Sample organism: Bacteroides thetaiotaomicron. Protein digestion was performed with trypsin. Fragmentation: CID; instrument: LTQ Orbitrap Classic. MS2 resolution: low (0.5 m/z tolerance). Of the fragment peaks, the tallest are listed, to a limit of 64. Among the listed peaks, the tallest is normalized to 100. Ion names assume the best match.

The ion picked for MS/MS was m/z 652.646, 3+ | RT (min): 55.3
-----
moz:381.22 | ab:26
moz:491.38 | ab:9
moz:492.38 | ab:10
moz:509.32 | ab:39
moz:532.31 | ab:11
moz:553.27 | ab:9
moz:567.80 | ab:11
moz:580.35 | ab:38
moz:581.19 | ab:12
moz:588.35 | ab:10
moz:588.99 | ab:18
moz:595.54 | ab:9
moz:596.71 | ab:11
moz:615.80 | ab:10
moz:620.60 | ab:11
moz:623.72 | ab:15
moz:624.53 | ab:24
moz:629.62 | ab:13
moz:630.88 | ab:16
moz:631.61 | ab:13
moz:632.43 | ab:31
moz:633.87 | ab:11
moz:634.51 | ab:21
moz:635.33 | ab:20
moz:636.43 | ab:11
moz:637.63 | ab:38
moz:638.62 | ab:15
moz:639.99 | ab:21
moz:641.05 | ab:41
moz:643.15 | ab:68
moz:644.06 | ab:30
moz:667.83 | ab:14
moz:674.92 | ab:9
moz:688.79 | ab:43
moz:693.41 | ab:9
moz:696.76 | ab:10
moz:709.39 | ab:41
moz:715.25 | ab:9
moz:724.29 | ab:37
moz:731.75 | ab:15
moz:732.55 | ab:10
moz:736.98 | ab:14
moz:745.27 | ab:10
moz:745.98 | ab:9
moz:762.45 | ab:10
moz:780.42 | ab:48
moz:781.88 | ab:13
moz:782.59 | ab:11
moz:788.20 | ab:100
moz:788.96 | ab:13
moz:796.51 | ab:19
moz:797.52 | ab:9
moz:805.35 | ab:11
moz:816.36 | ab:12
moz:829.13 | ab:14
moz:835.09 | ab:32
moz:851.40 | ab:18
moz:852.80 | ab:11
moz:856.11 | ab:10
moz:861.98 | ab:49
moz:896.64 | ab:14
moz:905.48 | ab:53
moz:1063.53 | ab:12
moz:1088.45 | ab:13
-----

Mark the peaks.
  381.22 y3
  509.32 y4
  553.27 b10^2+
  580.35 y5
  581.19 y5 13C
  588.99 b11^2+
  624.53 b12^2+
  688.79 b13^2+
  709.39 y6
  724.29 b14^2+
  762.45 y7-18
  780.42 y7
  788.20 b15^2+
  851.40 y8
  856.11 y16^2+
  861.98 b16^2+
  896.64 b17-18^2+
  905.48 b17^2+

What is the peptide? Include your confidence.
MNKSELISAMAAEAQM(+15.99)SK 99%

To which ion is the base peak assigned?
It is b15^2+ at m/z 788.20: the first 15 residues (MNKSELISAMAAEAQ), charge 2+.

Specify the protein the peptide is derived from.
DNA-binding protein HU-beta (hupB, A0A0P0EZV0), residues 1 to 18.

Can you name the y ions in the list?
y3, y4, y5, y6, y7, y8 and y16.